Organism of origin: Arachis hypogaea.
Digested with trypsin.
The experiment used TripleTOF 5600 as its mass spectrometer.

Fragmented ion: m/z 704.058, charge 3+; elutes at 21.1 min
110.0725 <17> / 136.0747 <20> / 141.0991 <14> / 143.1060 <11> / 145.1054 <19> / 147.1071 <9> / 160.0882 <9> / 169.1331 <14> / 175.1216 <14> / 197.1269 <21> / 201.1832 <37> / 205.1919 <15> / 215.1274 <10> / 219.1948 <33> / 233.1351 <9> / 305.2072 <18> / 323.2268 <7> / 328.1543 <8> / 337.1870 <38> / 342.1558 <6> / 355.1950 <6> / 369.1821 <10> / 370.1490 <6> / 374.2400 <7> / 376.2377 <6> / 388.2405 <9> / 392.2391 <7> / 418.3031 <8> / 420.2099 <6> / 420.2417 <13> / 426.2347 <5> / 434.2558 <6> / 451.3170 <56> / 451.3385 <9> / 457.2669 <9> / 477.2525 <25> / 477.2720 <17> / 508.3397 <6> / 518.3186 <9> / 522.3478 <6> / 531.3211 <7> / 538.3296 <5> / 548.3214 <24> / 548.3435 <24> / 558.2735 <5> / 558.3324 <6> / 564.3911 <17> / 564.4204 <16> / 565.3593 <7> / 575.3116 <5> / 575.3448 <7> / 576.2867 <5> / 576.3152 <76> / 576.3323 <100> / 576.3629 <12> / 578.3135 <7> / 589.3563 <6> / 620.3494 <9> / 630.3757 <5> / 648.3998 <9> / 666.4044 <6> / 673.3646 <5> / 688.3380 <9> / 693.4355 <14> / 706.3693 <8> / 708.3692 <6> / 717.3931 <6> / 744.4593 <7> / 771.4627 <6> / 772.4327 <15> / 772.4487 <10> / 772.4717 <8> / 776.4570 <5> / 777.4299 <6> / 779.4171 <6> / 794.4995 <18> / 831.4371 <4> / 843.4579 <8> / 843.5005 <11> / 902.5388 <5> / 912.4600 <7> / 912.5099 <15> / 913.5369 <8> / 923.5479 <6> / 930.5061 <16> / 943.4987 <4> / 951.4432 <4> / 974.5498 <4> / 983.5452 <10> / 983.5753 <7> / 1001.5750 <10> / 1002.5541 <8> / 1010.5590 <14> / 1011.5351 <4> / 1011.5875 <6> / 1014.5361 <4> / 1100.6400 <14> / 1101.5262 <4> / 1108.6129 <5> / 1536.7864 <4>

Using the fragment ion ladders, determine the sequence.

Given a precursor m/z of 704.058 and a charge of 3+, the neutral mass equals 2109.152 Da.

y ladder from the C-terminus, baseline water + proton = 19.018:
y1 451.3170: +432.2992 = K(+304.21)
y2 564.3911: +113.0741 = L/I
y3 693.4355: +129.0444 = E
y4 794.4995: +101.0640 = T
y5 923.5479: +129.0484 = E
Between the last y ion and the whole peptide (MH+): 1186.61 = an unresolved gap

b ladder as read from the N-terminus, with a proton (1.007) as the base:
b1 420.2417: +419.2344 = D with the terminal +304.21
b2 477.2525: +57.0108 = G
b3 576.3323: +99.0798 = V
b5 772.4487: +196.1164 = maybe P + V; order not shown
b6 843.5005: +71.0518 = A
b8 1001.5750: +158.0745 = maybe A + S, or G + T; order not shown
b9 1100.6400: +99.0650 = V

From b 1100.6400, y 923.5479 and the neutral mass: 86.98 = S

From these steps alone: [iTRAQ8plex]-DGV<gap 196.1164>A<gap 158.0745>VSETELK[iTRAQ8plex]. Any L could be I.

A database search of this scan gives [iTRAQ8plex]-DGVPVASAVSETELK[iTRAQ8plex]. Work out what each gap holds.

The gap of 196.1164 is PV, calculated 196.121.
The gap of 158.0745 is SA, calculated 158.069.
The whole peptide comes to 2109.178 Da, against 2109.152 measured.

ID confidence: very high, 99%
Peak labels:
mz,ion
355.1950,internal-PVAS
392.2391,a1
420.2417,b1
426.2347,internal-PVASA
451.3170,y1
477.2525,b2
548.3435,a3
564.3911,y2
576.3323,b3
693.4355,y3
744.4593,a5
772.4487,b5
794.4995,y4
843.5005,b6
912.5099,b7-H2O
923.5479,y5
930.5061,b7
983.5452,b8-H2O
1001.5750,b8
1010.5590,y6
1100.6400,b9